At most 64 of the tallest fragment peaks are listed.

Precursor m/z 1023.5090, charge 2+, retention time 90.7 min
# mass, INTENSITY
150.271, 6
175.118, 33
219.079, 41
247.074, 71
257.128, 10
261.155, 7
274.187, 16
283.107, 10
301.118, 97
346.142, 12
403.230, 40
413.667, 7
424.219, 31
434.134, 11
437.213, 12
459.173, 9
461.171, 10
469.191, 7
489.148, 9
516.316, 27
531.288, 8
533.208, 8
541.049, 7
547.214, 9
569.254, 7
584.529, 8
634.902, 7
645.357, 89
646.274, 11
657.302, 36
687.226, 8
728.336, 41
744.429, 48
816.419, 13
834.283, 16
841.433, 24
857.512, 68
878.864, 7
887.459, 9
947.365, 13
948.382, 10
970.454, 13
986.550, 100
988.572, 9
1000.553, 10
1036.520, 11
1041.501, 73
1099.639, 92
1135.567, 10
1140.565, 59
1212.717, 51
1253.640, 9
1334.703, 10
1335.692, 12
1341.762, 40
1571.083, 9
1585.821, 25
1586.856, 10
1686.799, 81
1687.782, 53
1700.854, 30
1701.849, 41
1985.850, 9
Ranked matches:
1. DMVDDEELLELVELEVR [fairly high, 90%]
Modified residues: none; Monoisotopic mass: 2044.9875 Da; Mass error: +7.8 ppm; Explained intensity: 53%; Precursor neutral mass: 2045.003 Da
Ions assigned: y1 = 175.118; a2 = 219.079; b2 = 247.074; y2 = 274.187; b3 = 346.142; y3 = 403.230; internal VDDE = 459.173; b4 = 461.171; internal DDEE = 489.148; y4 = 516.316; y5 = 645.357; b6-H2O = 687.226; y6 = 744.429; b7 = 834.283; y7 = 857.512; b8 = 947.365; y8 = 986.550; y9 = 1099.639; y10 = 1212.717; y11 = 1341.762; y13 = 1585.821; y14 = 1700.854; y14 isotope = 1701.849

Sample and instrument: Species sampled: Synechocystis sp. PCC 6803 substr. GT-S. Conditions of this sample: treatment: BS3 chemical cross-linking. Proteins were digested with trypsin. Spectra were acquired on Q Exactive HF.